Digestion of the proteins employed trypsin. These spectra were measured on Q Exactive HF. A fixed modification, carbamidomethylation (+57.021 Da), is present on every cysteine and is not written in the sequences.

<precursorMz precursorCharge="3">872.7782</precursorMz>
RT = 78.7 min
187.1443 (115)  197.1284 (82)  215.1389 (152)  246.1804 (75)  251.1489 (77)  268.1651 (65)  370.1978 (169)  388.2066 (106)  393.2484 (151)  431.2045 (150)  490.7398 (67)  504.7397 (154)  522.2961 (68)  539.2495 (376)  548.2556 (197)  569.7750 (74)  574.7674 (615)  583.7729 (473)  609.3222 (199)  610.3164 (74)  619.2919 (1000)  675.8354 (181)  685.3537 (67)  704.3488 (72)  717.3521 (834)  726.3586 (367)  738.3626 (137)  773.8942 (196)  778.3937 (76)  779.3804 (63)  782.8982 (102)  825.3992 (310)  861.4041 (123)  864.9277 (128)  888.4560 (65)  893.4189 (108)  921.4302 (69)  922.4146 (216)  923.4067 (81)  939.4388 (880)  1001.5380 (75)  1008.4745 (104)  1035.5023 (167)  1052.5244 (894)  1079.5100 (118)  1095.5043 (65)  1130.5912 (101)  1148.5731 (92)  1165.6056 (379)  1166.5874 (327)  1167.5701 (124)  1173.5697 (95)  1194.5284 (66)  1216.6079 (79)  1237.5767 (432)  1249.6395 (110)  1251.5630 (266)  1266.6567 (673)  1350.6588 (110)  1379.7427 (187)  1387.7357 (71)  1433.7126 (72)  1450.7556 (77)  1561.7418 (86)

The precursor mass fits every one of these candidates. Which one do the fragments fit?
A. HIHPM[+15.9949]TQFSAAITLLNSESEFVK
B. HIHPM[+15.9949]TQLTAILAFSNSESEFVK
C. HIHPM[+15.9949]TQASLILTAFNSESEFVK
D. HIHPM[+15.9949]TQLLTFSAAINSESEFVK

A. Matched b and y ion counts: 27 for A, 12 for B, 12 for C and 14 for D.

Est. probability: 0.99
Ion assignments: 619.2919 b11^2 | 1052.5244 y9 | 939.4388 y8 | 717.3521 b13-H2O^2 | 1266.6567 y11 | 574.7674 b10-H2O^2 | 583.7729 b10^2 | 1237.5767 b11 | 1165.6056 y10 | 539.2495 b9-H2O^2 | 726.3586 b13^2 | 825.3992 y7 | 922.4146 y8-NH3 | 609.3222 y5 | 548.2556 b9^2 | 773.8942 b14-H2O^2 | 1379.7427 y12 | 675.8354 b12^2 | 370.1978 b3-H2O | 1035.5023 y9-NH3 | 504.7397 b8^2 | 215.1389 internal IT | 393.2484 y3 | 431.2045 b7^2 | 738.3626 y6 | 861.4041 b7 | 187.1443 internal IT-CO | 1350.6588 b12 | 1249.6395 y11-NH3 | 388.2066 b3 | 1008.4745 b8 | 782.8982 b14^2 | 1148.5731 y10-NH3 | 197.1284 y3^2 | 251.1489 b2 | 246.1804 y2 | 1433.7126 b13-H2O | 921.4302 y8-H2O | 522.2961 y4 | 1095.5043 b9